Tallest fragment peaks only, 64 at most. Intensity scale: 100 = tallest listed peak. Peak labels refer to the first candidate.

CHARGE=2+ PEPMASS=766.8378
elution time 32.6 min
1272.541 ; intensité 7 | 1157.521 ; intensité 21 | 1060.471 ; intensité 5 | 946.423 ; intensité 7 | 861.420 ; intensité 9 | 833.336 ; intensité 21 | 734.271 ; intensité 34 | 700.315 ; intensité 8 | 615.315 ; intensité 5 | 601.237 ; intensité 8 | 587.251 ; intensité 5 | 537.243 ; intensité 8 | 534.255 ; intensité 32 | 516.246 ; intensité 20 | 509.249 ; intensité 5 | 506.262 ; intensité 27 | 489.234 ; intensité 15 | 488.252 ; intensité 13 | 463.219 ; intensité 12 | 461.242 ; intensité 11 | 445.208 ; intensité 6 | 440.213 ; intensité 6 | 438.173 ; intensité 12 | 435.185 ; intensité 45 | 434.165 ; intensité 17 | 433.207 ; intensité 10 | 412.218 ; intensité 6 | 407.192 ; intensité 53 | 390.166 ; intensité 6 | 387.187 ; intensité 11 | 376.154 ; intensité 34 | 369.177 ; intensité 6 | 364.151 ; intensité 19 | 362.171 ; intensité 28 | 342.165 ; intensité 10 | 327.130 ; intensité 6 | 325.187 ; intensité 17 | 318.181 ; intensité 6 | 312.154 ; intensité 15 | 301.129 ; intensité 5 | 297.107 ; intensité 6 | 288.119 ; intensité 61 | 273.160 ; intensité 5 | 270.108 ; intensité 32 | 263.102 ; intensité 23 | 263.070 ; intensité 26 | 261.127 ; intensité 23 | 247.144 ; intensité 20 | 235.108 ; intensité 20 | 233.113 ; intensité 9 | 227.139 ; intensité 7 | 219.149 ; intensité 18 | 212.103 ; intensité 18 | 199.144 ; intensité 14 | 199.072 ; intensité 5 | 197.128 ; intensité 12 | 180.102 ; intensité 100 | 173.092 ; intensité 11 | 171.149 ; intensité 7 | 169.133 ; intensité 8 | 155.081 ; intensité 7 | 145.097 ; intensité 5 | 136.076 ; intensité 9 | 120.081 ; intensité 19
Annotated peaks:
136.076 imm(Y)
197.128 b2-CH4SO
261.127 b2
297.107 y2
312.154 b3-CH4SO
376.154 b3
434.165 y3
587.251 b5
700.315 b12++
734.271 y6
833.336 y7
946.423 y8
1060.471 y9
1157.521 y10
1272.541 y11
Proposed sequence: IM[+15.9949]DPNIVGNEHYD (prob. 99%)
Mods: oxidation on M2; Monoisotopic mass: 1531.6613 Da; Intensity explained: 21%; Backbone bonds with an ion: 9 of 12; From protein: ATP synthase F(1) complex catalytic subunit beta, mitochondrial (Atp5f1b, P56480); Taxon: Mus musculus; Neutral mass: 1531.661 Da; Specificity: one end was not made by the enzyme

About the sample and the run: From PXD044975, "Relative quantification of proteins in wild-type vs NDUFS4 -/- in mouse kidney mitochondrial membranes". Derived from Mus musculus. The sample: material: kidney mitochondrial membranes; genotype: Ndufs4 knockout (-/-); health: Leigh syndrome model; time: age 4-5 weeks. The peptides result from digestion with trypsin. Instrument used: Q Exactive HF. Fragmentation used: HCD.